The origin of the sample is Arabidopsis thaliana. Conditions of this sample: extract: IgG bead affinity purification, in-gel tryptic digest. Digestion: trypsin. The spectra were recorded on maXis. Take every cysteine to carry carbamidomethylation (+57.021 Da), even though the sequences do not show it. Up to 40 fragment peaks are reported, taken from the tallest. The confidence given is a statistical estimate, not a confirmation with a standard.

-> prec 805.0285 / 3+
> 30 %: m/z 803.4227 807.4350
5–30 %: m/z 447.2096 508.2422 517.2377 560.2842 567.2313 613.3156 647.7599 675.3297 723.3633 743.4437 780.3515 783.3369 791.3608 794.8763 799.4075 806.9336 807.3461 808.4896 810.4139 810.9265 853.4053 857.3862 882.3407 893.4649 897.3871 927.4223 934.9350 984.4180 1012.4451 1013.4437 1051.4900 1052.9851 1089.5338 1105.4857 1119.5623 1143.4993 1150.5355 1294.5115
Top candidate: YM(+15.99)SFPGSHNQEPEVAFNISDK - 0.60
Assignments: y10++ (560.28) | b11++ (647.76) | y17++ (934.94) | y10 (1119.56) | y8 (893.46) | y6 (723.36) | b11 (1294.51)